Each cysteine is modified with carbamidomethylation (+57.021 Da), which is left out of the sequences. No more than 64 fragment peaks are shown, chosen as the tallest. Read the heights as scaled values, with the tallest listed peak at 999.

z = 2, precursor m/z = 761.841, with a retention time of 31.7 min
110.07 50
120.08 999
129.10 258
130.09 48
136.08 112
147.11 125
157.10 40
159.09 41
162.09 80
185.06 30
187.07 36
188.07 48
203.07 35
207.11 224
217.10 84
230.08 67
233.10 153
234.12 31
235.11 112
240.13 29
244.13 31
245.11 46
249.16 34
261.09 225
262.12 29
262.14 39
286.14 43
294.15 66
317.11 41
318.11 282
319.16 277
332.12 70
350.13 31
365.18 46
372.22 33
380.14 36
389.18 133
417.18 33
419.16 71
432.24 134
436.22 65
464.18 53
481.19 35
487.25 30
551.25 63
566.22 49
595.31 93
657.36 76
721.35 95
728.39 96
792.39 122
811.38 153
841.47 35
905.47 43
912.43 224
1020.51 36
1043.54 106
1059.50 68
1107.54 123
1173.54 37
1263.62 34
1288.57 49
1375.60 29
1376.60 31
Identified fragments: 120.08: immonium F, 319.16: y(3), 129.10: y(1)-H2O, 207.11: a(2), 912.43: y(8), 811.38: y(7), 432.24: y(4), 147.11: y(1), 136.08: immonium Y, 235.11: b(2), 595.31: y(5), 217.10: b(2)-H2O, 332.12: b(3)-H2O, 1059.50: y(9), 230.08: internal-DN, 464.18: b(4), 1288.57: y(11), 130.09: y(1)-NH3, 245.11: y(2)-NH3, 286.14: internal-IGD, 317.11: internal-SDN, 262.14: y(2), 1173.54: y(10), 380.14: internal-SEY, 203.07: internal-SD, 481.19: internal-TSEY, 234.12: internal-NF-CO, 244.13: y(2)-H2O, 1376.60: y(12) M+1, 350.13: b(3), 185.06: internal-SD-H2O, 1375.60: y(12), 262.12: internal-NF
ID: FSDNFTSEYIGDK
Certainty: very high, 99%
Other contenders: n/a
Calculated monoisotopic mass: 1521.6624 Da
Intensity explained: 61%
From protein: ABC transporter, substrate-binding protein, family 5 (RIL182_03276, C7G7D7)
Position in protein: 248-260
Residues whose order the peaks leave open: S7-E8
Likely interfering peptide: MEGVSDIAGIDAAM(+15.99)K, charge 2, m/z 762.36; its peaks: 261.09: b(2), 294.15: y(2), 318.11: b(3), 365.18: y(3), 417.18: b(4), 436.22: y(4), 551.25: y(5), 721.35: y(7), 792.39: y(8), 905.47: y(9), 1020.51: y(10), 1107.54: y(11), 1263.62: y(13)

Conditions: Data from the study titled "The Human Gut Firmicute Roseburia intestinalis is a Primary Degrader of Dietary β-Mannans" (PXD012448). The material is from Roseburia intestinalis L1-82. Mid-exponential cultures; bead-beating lysis, TCA precipitation, SDS-PAGE cut into five slices, in-gel tryptic digestion, C18 ZipTip desalting; nanoLC-MS/MS on Q Exactive; MaxQuant label-free quantification. Recorded for this sample: strain: L1-82; genome: PRJNA30005; medium: YCFA with 0.5% acetylated galactoglucomannan; time: mid-exponential phase. Proteins were cut into peptides with trypsin. Fragmentation: HCD; instrument: Q Exactive.